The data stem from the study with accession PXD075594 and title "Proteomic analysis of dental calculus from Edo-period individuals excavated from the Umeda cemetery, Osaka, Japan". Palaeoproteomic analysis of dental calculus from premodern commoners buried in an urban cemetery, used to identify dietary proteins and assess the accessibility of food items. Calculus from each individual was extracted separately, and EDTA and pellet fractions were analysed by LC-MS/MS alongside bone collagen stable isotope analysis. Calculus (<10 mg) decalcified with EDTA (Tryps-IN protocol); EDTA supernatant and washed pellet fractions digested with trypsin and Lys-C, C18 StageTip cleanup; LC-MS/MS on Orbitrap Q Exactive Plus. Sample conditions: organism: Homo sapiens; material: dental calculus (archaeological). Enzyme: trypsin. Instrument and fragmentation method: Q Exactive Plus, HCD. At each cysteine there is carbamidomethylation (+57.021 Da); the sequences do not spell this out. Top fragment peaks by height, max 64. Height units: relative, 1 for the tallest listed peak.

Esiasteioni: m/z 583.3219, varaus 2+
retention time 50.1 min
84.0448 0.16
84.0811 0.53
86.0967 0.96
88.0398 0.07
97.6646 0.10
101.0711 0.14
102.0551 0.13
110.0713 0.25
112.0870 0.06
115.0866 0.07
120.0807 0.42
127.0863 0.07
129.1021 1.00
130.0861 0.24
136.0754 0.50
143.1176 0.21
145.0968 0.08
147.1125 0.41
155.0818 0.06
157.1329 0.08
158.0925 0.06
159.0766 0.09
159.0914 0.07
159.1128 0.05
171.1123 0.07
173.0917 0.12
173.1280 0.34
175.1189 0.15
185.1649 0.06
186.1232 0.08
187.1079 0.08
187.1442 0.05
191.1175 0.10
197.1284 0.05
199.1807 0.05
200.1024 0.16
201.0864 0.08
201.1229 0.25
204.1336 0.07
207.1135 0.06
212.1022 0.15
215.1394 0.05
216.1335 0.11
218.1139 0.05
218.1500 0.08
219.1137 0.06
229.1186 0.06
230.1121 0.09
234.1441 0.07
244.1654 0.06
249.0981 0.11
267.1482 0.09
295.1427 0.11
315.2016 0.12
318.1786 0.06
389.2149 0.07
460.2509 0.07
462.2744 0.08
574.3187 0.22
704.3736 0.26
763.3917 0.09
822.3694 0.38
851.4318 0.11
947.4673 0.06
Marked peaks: 84.0811 Imm-K-17, 120.0807 Imm-F, 129.1021 y1-18, 130.0861 y1-17, 147.1125 y1, 159.1128 a2, 186.1232 y2-18, 187.1079 b2, 204.1336 y2, 315.2016 b3, 318.1786 y3, 389.2149 y4, 460.2509 y5, 462.2744 b4, 574.3187 prec-18(2+), 704.3736 y7, 851.4318 y8
Candidate: VSKFPFAANGK (99%)
Modifications: none
Formula: C55H84N14O14
Precursor mass error: +0.1 ppm
Matched intensity: 38%
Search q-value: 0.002